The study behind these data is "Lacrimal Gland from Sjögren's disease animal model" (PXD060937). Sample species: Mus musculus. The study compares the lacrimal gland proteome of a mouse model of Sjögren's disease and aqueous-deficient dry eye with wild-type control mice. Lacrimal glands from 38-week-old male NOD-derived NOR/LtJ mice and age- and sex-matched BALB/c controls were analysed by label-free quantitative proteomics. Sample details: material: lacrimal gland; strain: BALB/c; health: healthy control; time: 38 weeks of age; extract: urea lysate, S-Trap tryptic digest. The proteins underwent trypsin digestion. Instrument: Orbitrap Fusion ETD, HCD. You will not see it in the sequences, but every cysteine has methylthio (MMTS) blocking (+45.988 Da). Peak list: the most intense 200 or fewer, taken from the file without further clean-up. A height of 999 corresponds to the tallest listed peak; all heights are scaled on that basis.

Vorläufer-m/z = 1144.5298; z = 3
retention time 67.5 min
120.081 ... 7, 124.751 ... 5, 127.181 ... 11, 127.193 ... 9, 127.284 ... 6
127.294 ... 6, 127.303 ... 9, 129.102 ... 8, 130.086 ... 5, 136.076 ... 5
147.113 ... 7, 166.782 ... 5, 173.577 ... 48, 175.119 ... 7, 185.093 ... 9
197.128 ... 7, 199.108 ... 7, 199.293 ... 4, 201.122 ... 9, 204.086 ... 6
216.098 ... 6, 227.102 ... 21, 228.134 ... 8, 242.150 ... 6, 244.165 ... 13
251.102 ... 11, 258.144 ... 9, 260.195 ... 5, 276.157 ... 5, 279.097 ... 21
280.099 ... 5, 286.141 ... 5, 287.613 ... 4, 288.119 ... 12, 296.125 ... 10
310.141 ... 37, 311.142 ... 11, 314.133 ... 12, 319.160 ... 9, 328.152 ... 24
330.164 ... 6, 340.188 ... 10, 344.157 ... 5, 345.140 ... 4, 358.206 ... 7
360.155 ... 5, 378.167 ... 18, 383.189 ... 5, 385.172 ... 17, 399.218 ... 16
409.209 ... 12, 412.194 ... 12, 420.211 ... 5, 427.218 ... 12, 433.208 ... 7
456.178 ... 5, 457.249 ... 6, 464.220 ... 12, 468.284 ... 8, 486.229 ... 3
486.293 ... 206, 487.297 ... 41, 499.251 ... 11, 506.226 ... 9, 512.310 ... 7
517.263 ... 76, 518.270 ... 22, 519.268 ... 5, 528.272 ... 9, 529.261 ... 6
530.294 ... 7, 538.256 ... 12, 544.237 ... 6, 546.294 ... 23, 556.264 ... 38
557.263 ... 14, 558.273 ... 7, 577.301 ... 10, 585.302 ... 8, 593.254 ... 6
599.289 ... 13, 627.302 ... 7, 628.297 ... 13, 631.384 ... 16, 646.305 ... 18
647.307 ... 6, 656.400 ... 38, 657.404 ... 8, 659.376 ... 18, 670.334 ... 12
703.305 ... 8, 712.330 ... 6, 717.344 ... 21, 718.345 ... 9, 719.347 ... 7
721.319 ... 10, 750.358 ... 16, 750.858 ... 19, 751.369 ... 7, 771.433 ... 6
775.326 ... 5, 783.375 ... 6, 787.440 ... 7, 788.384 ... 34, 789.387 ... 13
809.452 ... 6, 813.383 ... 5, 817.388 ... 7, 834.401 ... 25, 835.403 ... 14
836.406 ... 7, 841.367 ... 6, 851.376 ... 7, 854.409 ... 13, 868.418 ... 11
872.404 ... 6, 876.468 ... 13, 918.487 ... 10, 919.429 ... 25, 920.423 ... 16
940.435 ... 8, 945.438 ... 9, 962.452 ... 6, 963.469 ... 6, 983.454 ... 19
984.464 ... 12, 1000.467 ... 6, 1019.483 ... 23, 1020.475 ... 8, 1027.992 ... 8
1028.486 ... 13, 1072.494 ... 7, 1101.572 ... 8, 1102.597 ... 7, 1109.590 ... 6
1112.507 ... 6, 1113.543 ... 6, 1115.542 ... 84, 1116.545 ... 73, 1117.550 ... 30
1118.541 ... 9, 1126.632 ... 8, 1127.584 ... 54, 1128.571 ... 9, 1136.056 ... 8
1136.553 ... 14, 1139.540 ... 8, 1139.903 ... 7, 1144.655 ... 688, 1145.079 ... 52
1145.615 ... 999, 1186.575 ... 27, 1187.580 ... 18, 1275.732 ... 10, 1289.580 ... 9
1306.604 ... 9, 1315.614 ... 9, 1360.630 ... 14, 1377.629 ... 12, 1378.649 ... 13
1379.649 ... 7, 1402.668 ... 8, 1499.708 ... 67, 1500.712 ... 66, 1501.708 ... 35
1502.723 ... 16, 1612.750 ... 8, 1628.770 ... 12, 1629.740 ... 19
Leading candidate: DYVQSQLQGSEAAPETVEPSEAPVMAAEPTGDK
Estimated confidence: 0.99
Close rivals: none
Theoretical neutral mass: 3430.5722 Da
Precursor mass error: -1.4 ppm
Cleavages seen: 23 of 32
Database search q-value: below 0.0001
From protein: Thioredoxin domain-containing protein 5 (Txndc5, Q91W90)
Organism: Mus musculus
Measured neutral mass: 3430.568 Da
Order not fixed by the main ion series: D1-Y2, S10-A12, P14-E18, P23-V24, G31-D32
Peaks accounted for: 129.102 is y1-18; 130.086 is y1-17; 136.076 is imm(Y); 147.113 is y1; 251.102 is a2; 279.097 is b2; 280.099 is b2+i; 288.119 is internal SEA; 296.125 is internal EPS-18; 310.141 is internal PET-18; 311.142 is internal PET-18+i; 314.133 is internal EPS; 319.160 is y3; 328.152 is internal PET; 330.164 is internal ETV; 344.157 is internal QSQ; 345.140 is internal GSEA; 360.155 is b3-18; 378.167 is b3; 385.172 is internal PSEA; 420.211 is y4; 427.218 is internal PETV; 499.251 is y5-18; 506.226 is b4; 517.263 is y5; 518.270 is y5+i; 556.264 is internal PETVE; 557.263 is internal PETVE+i; 593.254 is b5; 599.289 is internal PVMAAE; 628.297 is y6-18; 646.305 is y6; 647.307 is y6+i; 703.305 is b6-18; 717.344 is y7; 718.345 is y7+i; 719.347 is y7+2i; 721.319 is b6; 750.358 is y15^2; 750.858 is y15^2+i; 788.384 is y8; 789.387 is y8+i; 834.401 is b7; 835.403 is b7+i; 836.406 is b7+2i; 919.429 is y9; 945.438 is b8-17; 962.452 is b8; 1019.483 is b9; 1027.992 is y20^2; 1028.486 is y20^2+i; 1115.542 is y11; 1116.545 is y11+i; 1117.550 is y11+2i; 1186.575 is y12; 1187.580 is y12+i; 1289.580 is b12-17; 1306.604 is b12; 1315.614 is y13; 1377.629 is b13; 1402.668 is y14; 1499.708 is y15; 1500.712 is y15+i; 1501.708 is y15+2i; 1502.723 is y15+3i